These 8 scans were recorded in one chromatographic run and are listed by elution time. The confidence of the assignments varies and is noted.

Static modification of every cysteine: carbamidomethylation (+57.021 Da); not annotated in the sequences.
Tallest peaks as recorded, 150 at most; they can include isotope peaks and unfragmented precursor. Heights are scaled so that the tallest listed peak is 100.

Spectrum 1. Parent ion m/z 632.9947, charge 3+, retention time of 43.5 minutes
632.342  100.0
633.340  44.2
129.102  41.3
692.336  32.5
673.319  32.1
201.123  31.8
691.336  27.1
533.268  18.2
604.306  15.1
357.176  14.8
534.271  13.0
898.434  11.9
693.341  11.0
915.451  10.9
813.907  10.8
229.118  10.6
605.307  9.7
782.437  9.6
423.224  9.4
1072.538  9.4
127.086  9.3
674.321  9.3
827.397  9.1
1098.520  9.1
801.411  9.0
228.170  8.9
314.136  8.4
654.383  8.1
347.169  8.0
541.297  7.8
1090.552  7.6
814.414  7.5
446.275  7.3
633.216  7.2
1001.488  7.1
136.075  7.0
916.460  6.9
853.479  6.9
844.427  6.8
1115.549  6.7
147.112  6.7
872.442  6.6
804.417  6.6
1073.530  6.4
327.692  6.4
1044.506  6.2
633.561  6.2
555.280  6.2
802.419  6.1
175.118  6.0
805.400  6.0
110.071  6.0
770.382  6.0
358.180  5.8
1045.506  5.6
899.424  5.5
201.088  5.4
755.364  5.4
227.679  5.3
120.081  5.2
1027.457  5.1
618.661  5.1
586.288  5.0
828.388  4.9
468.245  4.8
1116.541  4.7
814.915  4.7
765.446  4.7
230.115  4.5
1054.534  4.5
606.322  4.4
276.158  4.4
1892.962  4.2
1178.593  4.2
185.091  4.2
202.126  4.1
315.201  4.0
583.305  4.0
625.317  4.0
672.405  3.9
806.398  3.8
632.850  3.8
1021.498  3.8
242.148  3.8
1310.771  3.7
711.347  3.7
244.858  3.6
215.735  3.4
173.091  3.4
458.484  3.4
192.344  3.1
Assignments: 129.102 = y1-H2O, 673.319 = y5, 898.434 = y7-NH3, 915.451 = y7, 782.437 = b7, 423.224 = y3, 674.321 = y5 isotope, 827.397 = y6-NH3, 1098.520 = y9-NH3, 228.170 = b2, 314.136 = internal SPE, 654.383 = b6, 541.297 = b5, 136.075 = imm(Y), 916.460 = y7 isotope, 853.479 = b8, 844.427 = y6, 1115.549 = y9, 147.112 = y1, 327.692 = b6 2+, 1044.506 = y8, 1045.506 = y8 isotope, 120.081 = imm(F), 1027.457 = y8-NH3, 586.288 = y4, 468.245 = internal PELQ, 276.158 = y2, 315.201 = b3
Ranked matches:
1) VKSPELQAEAK(carb)SYFEK | fairly high, 90%
Precursor neutral mass: 1895.962 Da

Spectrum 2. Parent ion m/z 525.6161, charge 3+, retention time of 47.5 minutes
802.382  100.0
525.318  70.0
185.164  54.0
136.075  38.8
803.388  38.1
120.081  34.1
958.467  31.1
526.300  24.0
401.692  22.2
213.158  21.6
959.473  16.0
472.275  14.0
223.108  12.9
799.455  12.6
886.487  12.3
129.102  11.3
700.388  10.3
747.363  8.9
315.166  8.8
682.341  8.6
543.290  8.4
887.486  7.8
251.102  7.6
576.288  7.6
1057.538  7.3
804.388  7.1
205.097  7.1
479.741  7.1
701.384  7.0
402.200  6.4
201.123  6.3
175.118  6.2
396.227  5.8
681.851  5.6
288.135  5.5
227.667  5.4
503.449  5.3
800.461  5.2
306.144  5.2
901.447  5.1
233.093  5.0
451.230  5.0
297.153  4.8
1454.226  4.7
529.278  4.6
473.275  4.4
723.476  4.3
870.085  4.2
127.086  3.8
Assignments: 802.382 = y6, 185.164 = a2, 136.075 = imm(Y), 803.388 = y6 isotope, 120.081 = imm(F), 958.467 = y8, 401.692 = y6 2+, 213.158 = b2, 959.473 = y8 isotope, 315.166 = internal GTVG, 576.288 = y4, 1057.538 = y9, 804.388 = y6 2nd isotope, 205.097 = internal FG, 479.741 = y8 2+, 201.123 = internal TV, 175.118 = y1, 681.851 = y12 2+, 288.135 = internal FGT-H2O, 306.144 = internal FGT, 901.447 = y7, 451.230 = y7 2+, 529.278 = y9 2+
Ranked matches:
1) VLFGTVGVPEHTYR | high, 99%
Precursor neutral mass: 1573.826 Da | Termini: one end was not made by the enzyme

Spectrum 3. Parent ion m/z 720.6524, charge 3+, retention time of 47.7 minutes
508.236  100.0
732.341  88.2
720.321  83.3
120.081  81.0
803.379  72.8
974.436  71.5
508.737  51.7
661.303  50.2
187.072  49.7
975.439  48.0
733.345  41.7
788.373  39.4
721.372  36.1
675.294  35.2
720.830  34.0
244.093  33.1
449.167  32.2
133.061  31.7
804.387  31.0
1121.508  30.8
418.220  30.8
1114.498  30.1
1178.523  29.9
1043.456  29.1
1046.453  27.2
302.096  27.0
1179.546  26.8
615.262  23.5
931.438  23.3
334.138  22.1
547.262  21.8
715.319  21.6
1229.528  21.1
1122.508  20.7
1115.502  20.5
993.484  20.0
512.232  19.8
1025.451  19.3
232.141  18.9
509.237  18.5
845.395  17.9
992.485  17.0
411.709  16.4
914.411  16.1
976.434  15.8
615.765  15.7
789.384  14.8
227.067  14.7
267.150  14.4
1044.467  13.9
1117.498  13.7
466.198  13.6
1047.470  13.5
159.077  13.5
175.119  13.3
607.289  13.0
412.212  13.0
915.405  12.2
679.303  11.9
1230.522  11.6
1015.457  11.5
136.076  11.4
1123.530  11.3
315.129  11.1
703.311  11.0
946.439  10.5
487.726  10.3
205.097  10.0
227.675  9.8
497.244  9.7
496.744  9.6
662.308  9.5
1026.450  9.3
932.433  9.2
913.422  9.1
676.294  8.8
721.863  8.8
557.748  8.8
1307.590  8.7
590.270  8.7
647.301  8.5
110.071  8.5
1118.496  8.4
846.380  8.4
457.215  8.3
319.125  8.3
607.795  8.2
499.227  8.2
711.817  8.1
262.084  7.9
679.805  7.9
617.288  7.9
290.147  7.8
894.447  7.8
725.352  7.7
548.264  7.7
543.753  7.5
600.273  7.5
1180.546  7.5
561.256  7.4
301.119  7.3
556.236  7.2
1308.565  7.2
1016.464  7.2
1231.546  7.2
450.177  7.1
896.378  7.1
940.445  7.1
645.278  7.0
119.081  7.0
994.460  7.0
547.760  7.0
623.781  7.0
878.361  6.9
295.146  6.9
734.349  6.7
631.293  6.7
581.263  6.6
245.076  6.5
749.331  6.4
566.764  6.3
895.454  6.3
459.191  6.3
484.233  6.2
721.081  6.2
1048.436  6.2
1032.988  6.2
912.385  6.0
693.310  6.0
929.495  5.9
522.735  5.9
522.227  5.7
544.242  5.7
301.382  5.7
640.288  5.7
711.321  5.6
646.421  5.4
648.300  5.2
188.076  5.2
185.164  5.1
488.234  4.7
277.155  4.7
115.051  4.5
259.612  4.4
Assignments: 732.341 = y6, 120.081 = imm(F), 803.379 = y7, 661.303 = y5, 733.345 = y6 isotope, 804.387 = y7 isotope, 418.220 = y3, 1114.498 = b11, 1043.456 = b10, 1046.453 = y9, 615.262 = b12 2+, 931.438 = y8, 547.262 = y4, 715.319 = y6-NH3, 1229.528 = b12, 1115.502 = b11 isotope, 1025.451 = b10-H2O, 232.141 = y2, 914.411 = y8-NH3, 615.765 = b12 2+ isotope, 267.150 = a2, 1044.467 = b10 isotope, 1117.498 = y10, 175.119 = y1, 607.289 = y11-NH3 2+, 679.303 = b13 2+, 1230.522 = b12 isotope, 1015.457 = a10, 315.129 = internal ADQ, 662.308 = y5 isotope, 1026.450 = b10-H2O isotope, 932.433 = y8 isotope, 913.422 = y8-H2O, 557.748 = b11 2+, 110.071 = imm(H), 1118.496 = y10 isotope, 457.215 = y8-H2O 2+, 607.795 = y11-NH3 2+ isotope, 679.805 = b13 2+ isotope, 617.288 = b6, 548.264 = y4 isotope, 1016.464 = a10 isotope, 896.378 = y17-NH3 2+, 295.146 = b2, 734.349 = y6 2nd isotope, 522.227 = b10 2+
Ranked matches:
1) FFGHGAED(-h2o)SLADQAANEWGR | low, 40%
2) FFGHGAEDS(-h2o)LADQAANEWGR | very low, 25%
3) FFGHGAE(-h2o)DSLADQAANEWGR | very low, 20%
Localization is not certain.
Precursor neutral mass: 2158.935 Da

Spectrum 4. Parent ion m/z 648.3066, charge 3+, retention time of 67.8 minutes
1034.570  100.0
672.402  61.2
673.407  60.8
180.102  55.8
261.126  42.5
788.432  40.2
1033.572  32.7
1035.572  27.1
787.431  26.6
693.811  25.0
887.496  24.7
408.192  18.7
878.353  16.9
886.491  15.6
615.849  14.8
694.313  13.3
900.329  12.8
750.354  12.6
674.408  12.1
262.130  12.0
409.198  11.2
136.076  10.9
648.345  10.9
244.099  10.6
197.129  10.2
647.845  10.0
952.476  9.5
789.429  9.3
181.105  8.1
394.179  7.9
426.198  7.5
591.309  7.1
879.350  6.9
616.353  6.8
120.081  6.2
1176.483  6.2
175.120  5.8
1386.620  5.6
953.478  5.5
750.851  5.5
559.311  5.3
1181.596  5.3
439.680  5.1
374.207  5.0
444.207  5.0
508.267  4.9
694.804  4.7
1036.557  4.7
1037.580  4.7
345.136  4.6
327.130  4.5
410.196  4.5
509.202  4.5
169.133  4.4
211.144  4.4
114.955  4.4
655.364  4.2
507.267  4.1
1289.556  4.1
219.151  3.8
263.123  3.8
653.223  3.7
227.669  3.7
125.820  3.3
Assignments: none
Ranked matches: unknown
Precursor neutral mass: 1941.898 Da

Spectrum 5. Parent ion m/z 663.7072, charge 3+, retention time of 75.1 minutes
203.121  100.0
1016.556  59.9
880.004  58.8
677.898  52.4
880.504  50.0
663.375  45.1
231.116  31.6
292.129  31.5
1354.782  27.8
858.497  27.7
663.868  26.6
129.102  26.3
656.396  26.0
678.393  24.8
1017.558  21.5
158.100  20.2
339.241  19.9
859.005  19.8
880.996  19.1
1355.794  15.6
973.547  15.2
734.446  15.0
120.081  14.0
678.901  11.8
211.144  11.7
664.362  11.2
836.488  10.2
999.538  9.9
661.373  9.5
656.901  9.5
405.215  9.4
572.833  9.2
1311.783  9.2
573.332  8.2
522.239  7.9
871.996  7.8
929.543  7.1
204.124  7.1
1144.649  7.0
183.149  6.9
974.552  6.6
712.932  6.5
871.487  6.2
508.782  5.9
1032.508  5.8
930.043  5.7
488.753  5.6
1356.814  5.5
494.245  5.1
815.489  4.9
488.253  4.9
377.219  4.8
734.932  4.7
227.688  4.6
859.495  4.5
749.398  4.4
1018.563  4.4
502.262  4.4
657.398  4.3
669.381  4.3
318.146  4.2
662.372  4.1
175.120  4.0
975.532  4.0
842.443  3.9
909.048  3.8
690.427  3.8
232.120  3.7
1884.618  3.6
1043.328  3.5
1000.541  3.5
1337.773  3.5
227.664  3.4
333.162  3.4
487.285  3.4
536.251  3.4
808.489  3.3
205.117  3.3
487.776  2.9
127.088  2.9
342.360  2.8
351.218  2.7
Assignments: 203.121 = a2, 1016.556 = y8, 880.004 = y15 2+, 677.898 = y11 2+, 880.504 = y15 2+ isotope, 231.116 = b2, 292.129 = internal SGF, 1354.782 = y11, 1017.558 = y8 isotope, 339.241 = internal PLK, 1355.794 = y11 isotope, 973.547 = b9, 734.446 = y12 2+, 120.081 = imm(F), 211.144 = internal IP, 836.488 = y14 2+, 999.538 = y8-NH3, 405.215 = internal SGFI, 572.833 = y9 2+, 573.332 = y9 2+ isotope, 522.239 = b5, 871.996 = y15-NH3 2+ isotope, 929.543 = y16 2+, 204.124 = a2 isotope, 1144.649 = y9, 183.149 = internal IP-CO, 974.552 = b9 isotope, 871.487 = y15-NH3 2+, 508.782 = y8 2+, 930.043 = y16 2+ isotope, 494.245 = a5, 1018.563 = y8 2nd isotope, 669.381 = y11-NH3 2+, 318.146 = b3, 175.120 = y1, 232.120 = b2 isotope, 1000.541 = y8-NH3 isotope, 1337.773 = y11-NH3, 487.285 = b9 2+
Ranked matches:
1) MVSGFIPLKPTVK(carb)MLER | low, 45%
Precursor neutral mass: 1988.100 Da

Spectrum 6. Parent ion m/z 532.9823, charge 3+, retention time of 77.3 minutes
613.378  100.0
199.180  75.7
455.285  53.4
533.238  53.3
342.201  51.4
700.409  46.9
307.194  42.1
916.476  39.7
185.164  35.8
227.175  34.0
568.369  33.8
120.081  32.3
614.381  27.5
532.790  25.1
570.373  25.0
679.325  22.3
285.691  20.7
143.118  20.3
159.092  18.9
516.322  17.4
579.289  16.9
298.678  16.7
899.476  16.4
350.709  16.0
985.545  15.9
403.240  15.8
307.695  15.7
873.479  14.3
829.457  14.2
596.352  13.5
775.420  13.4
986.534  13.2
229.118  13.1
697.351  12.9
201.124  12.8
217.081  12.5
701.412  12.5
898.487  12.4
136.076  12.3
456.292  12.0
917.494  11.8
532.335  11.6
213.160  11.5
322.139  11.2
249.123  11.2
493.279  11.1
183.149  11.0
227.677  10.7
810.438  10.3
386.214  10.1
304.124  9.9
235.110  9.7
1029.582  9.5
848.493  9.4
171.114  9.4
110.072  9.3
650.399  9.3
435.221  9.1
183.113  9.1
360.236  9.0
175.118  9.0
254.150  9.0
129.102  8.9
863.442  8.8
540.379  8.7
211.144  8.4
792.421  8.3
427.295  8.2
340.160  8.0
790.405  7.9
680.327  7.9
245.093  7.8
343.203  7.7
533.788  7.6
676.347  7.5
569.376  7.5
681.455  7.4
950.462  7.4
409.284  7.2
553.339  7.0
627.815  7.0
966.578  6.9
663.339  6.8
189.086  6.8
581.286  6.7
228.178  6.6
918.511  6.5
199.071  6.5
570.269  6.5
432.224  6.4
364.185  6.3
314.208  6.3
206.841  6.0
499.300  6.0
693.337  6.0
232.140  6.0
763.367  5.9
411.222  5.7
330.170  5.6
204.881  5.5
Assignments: 613.378 = y5, 199.180 = a2, 455.285 = b4, 342.201 = y6-NH3 2+, 700.409 = y6, 307.194 = y5 2+, 916.476 = y8, 227.175 = b2, 568.369 = b5, 614.381 = y5 isotope, 516.322 = y4, 298.678 = y5-NH3 2+, 350.709 = y6 2+, 403.240 = y3, 307.695 = y5 2+ isotope, 829.457 = y7, 596.352 = y5-NH3, 229.118 = internal LD, 201.124 = internal IS, 217.081 = internal SE, 701.412 = y6 isotope, 898.487 = y8-H2O, 456.292 = b4 isotope, 183.149 = internal PI-CO, 386.214 = y3-NH3, 1029.582 = y9, 183.113 = internal IS-H2O, 175.118 = y1, 540.379 = a5, 211.144 = internal PI, 569.376 = b5 isotope, 681.455 = b6, 189.086 = internal SE-CO, 228.178 = b2 isotope, 199.071 = internal SE-H2O, 314.208 = internal LIS, 499.300 = y4-NH3, 232.140 = y2
Ranked matches:
1) IILDLISESPIK(carb)GR | fairly high, 90%
Precursor neutral mass: 1595.925 Da

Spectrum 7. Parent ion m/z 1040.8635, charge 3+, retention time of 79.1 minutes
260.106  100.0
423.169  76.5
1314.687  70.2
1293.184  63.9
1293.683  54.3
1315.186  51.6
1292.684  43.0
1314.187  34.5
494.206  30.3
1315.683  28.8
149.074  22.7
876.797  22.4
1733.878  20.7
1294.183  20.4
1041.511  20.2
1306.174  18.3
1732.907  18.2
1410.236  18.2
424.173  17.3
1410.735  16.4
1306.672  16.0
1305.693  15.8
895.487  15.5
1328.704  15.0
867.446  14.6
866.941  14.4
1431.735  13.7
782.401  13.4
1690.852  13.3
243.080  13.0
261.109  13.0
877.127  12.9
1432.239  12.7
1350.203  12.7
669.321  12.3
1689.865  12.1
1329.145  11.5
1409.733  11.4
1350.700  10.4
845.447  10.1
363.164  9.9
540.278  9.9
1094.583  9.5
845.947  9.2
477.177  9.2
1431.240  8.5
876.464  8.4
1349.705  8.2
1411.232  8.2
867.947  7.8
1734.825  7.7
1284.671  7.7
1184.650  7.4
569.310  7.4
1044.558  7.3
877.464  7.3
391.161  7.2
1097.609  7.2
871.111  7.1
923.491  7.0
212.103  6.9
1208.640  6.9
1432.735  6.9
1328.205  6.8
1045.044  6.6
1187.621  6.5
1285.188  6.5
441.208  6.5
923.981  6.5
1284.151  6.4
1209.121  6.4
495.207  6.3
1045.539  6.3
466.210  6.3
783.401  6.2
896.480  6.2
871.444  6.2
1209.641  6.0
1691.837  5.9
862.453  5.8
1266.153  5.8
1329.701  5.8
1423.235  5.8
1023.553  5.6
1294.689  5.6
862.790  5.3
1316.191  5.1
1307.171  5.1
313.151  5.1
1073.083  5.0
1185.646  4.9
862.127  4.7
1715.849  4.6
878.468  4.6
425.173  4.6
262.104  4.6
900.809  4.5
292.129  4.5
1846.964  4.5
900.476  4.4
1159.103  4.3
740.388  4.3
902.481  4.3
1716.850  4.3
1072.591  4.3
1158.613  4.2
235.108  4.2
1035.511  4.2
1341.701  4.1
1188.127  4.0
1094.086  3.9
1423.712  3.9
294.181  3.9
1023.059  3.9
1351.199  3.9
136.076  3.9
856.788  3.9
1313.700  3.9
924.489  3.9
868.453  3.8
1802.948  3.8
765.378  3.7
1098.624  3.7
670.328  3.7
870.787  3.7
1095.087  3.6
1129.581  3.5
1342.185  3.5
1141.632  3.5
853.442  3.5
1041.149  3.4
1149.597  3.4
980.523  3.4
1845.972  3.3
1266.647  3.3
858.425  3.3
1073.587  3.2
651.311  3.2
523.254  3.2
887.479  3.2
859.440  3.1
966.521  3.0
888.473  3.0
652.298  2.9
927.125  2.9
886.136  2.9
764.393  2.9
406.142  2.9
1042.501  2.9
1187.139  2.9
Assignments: 260.106 = b2, 423.169 = b3, 1314.687 = y22 2+ isotope, 1315.186 = y22 2+ 2nd isotope, 1314.187 = y22 2+, 494.206 = b4, 1315.683 = y22 2+ 3rd isotope, 1732.907 = y14, 424.173 = b3 isotope, 1305.693 = y22-NH3 2+, 867.446 = y14 2+ isotope, 866.941 = y14 2+, 1431.735 = y24 2+ isotope, 243.080 = b2-NH3, 261.109 = b2 isotope, 1432.239 = y24 2+ 2nd isotope, 1350.203 = y23 2+ isotope, 669.321 = internal PNTQVE, 1350.700 = y23 2+ 2nd isotope, 540.278 = internal PNTQV, 1094.583 = y18 2+ isotope, 477.177 = b4-NH3, 1431.240 = y24 2+, 1349.705 = y23 2+, 867.947 = y14 2+ 2nd isotope, 1184.650 = y9, 569.310 = y4, 1044.558 = y17 2+, 1097.609 = y8, 923.491 = y15 2+, 212.103 = internal PN, 1208.640 = y20 2+, 1432.735 = y24 2+ 3rd isotope, 441.208 = internal PNTQ, 495.207 = b4 isotope, 466.210 = a4, 313.151 = internal PNT, 1185.646 = y9 isotope, 1715.849 = y14-NH3, 425.173 = b3 2nd isotope, 292.129 = internal QY, 1846.964 = y15 isotope, 1716.850 = y14-NH3 isotope, 235.108 = internal YA, 1094.086 = y18 2+, 294.181 = y2, 1351.199 = y23 2+ 3rd isotope, 136.076 = imm(Y), 1313.700 = y10, 868.453 = y14 2+ 3rd isotope, 670.328 = internal PNTQVE isotope, 1095.087 = y18 2+ 2nd isotope, 1149.597 = y19-NH3 2+, 1845.972 = y15, 858.425 = y14-NH3 2+, 887.479 = y6, 406.142 = b3-NH3
Ranked matches:
1) MQYAPNTQVEILPQGHESPIFK(carb)QFFK | medium, 70%
Precursor neutral mass: 3119.569 Da

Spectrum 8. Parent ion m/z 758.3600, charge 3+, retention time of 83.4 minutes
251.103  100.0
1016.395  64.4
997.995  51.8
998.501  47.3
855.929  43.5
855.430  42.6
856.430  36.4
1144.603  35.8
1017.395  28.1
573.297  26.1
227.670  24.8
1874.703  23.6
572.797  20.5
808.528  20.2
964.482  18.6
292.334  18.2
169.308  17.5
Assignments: 251.103 = a2, 1016.395 = b9, 997.995 = y18 2+, 998.501 = y18 2+ isotope, 855.929 = y15 2+ isotope, 855.430 = y15 2+, 856.430 = y15 2+ 2nd isotope, 1144.603 = y10, 1017.395 = b9 isotope, 573.297 = y10 2+ isotope, 572.797 = y10 2+
Ranked matches:
1) DYGDLPFADIPNDSPFQIVK with a sodium ion in place of a proton (+21.982 Da) (unlocalised) | low, 40%
Precursor neutral mass: 2272.058 Da

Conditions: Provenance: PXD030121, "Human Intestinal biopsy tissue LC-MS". Origin (species): Homo sapiens. Recorded for this sample: material: colon biopsy tissue; clinical group: severe ulcerative colitis; treatment: none (no infliximab history). Digestion protease: trypsin. The instrument was Orbitrap Exploris 480, and the fragmentation method was HCD.